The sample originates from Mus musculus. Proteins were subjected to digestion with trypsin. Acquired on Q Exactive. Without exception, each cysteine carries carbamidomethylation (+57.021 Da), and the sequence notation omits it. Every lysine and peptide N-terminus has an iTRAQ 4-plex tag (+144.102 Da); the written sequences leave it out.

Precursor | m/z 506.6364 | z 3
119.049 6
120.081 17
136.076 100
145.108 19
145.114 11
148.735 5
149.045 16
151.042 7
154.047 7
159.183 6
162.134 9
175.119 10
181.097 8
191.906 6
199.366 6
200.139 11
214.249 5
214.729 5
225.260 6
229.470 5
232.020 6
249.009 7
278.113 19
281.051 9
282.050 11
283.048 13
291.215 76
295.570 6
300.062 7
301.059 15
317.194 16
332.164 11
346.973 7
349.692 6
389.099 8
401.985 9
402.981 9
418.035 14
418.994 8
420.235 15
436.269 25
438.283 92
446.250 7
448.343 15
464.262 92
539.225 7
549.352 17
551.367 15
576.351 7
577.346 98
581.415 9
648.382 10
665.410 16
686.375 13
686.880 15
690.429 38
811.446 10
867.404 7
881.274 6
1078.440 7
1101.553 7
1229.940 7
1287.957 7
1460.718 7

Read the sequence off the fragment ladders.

Precursor m/z 506.6364, charge 3+, neutral mass 1516.887 Da.

y ladder (C-terminus first), start = water + proton (19.018):
y1 291.215: +272.197 = K(+144.10)
y2 438.283: +147.068 = F
y3 551.367: +113.084 = L/I
y4 665.410: +114.043 = N
Whole peptide (MH+) minus the last y ion: 852.48 = a gap of unknown composition

b ions, from the N-terminus, starting at a proton (1.007):
b2 317.194: +316.187 = a gap, perhaps A + T, after taking off the terminal +144.10
b3 464.262: +147.068 = F
b4 577.346: +113.084 = L/I
b5 690.429: +113.083 = L/I

The complement of y 665.410 lies 163.06 from b 690.429: Y

Combined: [316.187]FLLYNLFK. These steps give only the mass of each gap. Any L could be I.

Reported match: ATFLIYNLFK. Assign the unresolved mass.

(+144.10)-AT accounts for the 316.187 gap (calc. 316.187).
Its calculated mass is 1516.890 Da, and the precursor gives 1516.887.

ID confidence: very high, 99%
Ion assignments: 120.081 immonium F; 136.076 immonium Y; 145.108 whole tag; 278.113 internal-YN; 291.215 y1; 317.194 b2; 436.269 a3; 438.283 y2; 446.250 b3-H2O; 464.262 b3; 549.352 a4; 551.367 y3; 577.346 b4; 648.382 y4-NH3; 665.410 y4; 690.429 b5; 811.446 y5-NH3